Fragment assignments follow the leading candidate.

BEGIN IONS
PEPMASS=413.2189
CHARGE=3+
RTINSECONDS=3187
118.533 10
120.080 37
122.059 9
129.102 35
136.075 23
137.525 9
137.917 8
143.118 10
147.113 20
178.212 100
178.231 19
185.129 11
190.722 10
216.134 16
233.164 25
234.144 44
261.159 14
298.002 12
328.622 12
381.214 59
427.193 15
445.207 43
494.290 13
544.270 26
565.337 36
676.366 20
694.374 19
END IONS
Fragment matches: 147.113 is y1, 234.144 is y2, 381.214 is y3, 494.290 is y4, 565.337 is y5, 694.374 is y6, 445.207 is b3, 544.270 is b4, 129.102 is y1-H2O, 216.134 is y2-H2O, 676.366 is y6-H2O, 427.193 is b3-H2O, 185.129 is internal AI, 233.164 is internal IF-CO, 261.159 is internal IF, 120.080 is immonium F
Proposed peptide: K(gg)SDVEAIFSK (confidence 99%)
Chemical formula: C54H88N14O19 | Calculated monoisotopic mass: 1236.6350 Da | Precursor error: -0.1 ppm | Intensity explained: 66% | Bond coverage: 7 of 9 | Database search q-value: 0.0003 | Neutral mass: 1236.635 Da | Stretches of unproven order: K1-D3

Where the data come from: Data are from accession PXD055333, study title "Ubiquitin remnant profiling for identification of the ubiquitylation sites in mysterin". organism=Homo sapiens. The sample: strain: HEK293T; material: cells; extract: K-ε-GG ubiquitin remnant peptide enrichment. Enzyme: trypsin. MS instrument: Orbitrap Fusion Lumos | fragmentation: HCD.